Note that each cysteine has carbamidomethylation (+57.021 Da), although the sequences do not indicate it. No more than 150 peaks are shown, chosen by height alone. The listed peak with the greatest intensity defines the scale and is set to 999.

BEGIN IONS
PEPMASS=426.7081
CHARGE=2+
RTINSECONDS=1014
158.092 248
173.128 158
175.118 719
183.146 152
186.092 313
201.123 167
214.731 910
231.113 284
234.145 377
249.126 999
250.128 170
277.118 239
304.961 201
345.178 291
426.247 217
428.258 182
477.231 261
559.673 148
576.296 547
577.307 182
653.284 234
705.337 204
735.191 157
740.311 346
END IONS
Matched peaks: y2 +SK (234.15), y4 +DQ (477.23), y5 +V (576.30), y6 +E (705.34), b2 +FE (277.12), y3-NH3 (345.18), a2 (249.13), a2 isotope (250.13)
First choice: FEVDQSK [99%]
Chemical formula: C37H57N9O14 | Calculated mass: 851.4025 Da | Error: -1.0 ppm | Matched intensity: 40%

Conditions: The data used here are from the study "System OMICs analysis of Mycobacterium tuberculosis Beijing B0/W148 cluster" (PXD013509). Organism(s): Mycobacterium tuberculosis. Conditions of this sample: material: cells; medium: Middlebrook 7H9 with OADC; extract: whole-cell lysate, in-gel trypsin digest. The protein sample was treated with trypsin for digestion. Source instrument: Q Exactive.